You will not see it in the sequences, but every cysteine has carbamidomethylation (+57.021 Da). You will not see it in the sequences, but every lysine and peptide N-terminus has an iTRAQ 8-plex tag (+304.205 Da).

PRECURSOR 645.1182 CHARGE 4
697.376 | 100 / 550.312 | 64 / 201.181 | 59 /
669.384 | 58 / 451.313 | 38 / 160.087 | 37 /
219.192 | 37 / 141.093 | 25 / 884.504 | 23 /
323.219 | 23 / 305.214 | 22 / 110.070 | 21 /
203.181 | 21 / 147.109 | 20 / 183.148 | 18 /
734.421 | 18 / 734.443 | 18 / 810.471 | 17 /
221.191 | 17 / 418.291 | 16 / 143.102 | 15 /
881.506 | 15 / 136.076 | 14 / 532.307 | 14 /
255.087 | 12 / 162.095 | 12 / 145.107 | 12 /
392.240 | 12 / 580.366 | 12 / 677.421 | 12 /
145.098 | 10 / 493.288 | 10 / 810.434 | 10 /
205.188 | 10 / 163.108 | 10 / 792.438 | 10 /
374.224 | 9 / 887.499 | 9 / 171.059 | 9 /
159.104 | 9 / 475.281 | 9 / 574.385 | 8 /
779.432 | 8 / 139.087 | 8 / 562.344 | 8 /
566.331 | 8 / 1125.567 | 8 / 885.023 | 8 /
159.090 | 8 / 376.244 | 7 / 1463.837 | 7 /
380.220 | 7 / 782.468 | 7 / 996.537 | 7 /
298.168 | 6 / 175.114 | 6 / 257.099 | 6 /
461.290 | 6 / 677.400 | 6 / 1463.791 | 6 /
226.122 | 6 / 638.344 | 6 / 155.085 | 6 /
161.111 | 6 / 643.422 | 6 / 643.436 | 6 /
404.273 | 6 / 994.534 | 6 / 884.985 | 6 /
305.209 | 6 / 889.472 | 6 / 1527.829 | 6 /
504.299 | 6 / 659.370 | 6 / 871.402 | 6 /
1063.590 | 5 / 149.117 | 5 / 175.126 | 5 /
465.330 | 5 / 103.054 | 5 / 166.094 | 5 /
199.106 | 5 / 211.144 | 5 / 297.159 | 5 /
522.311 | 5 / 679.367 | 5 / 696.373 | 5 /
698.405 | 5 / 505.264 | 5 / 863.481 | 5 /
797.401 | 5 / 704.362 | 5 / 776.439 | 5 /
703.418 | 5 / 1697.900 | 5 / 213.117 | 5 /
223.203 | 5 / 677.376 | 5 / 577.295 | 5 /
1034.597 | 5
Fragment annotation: 451.313 y1, 580.366 y2, 677.421 y3, 734.443 y4, 881.506 y5, 996.537 y6, 1125.567 y7, 779.432 y8 2+, 884.504 y10 2+, 392.240 b1, 493.288 b2, 550.312 b3, 697.376 b4, 810.471 b5, 562.344 y2-H2O, 863.481 y5-H2O, 1034.597 y13-NH3 2+, 475.281 b2-H2O, 532.307 b3-H2O, 679.367 b4-H2O, 782.468 b9-H2O 2+, 522.311 a3, 669.384 a4, 677.376 internal-KED, 305.214 whole tag
Match: STGFIPIKEDFGPEK (99%)
Theoretical neutral mass: 2576.4618 Da; Precursor error: -7.0 ppm; Intensity explained: 39%; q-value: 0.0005; Species: Mus musculus; Measured neutral mass: 2576.444 Da; Residues whose order the peaks leave open: P6-I7

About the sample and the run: Sample source (organism): Mus musculus. Experimental condition: material: cultured fibroblast cells; time: 24 h treatment; medium: DMEM with 10% fetal bovine serum; mixed in run: normal NIH-3T3 and Ras-transformed NIH-3T3 cells treated with vehicle (DMSO), geldanamycin, PU-H71 or pochoxime A. Proteins were subjected to digestion with trypsin. The mass spectrometer was TripleTOF 5600.